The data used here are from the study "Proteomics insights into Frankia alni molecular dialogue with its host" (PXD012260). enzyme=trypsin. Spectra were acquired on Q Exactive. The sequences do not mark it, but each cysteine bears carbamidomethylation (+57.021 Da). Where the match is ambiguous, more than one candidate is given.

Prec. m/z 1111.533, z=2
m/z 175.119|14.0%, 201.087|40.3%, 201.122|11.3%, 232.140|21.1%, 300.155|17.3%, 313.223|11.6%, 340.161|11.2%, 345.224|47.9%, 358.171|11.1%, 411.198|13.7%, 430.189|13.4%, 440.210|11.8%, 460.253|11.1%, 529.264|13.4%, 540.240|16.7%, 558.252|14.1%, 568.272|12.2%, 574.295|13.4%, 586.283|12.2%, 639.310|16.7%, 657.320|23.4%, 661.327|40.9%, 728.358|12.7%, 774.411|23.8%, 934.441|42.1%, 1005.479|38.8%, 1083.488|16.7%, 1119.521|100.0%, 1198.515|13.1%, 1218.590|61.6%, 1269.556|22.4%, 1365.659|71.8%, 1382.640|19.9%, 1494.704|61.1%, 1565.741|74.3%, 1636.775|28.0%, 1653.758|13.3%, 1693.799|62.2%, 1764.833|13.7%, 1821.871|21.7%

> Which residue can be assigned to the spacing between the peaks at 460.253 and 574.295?
A gap of 114.042 fits asparagine (N), residue mass 114.043.

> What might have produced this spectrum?
AEVTGAGAAEFVNACLSNDLGR, 99%

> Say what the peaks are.
175.119 y1; 201.087 b2; 201.122 internal VT; 232.140 y2; 300.155 b3; 345.224 y3; 440.210 b5-H2O; 460.253 y4; 529.264 b6; 568.272 b7-H2O; 574.295 y5; 586.283 b7; 639.310 b8-H2O; 657.320 b8; 661.327 y6; 728.358 b9; 774.411 y7; 934.441 y8; 1005.479 y9; 1119.521 y10; 1218.590 y11; 1365.659 y12; 1494.704 y13; 1565.741 y14; 1636.775 y15; 1693.799 y16; 1764.833 y17; 1821.871 y18

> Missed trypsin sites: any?
No site was missed.

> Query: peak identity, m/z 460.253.
Ion y4 is the peak at m/z 460.253: the last 4 residues (DLGR), charge 1+.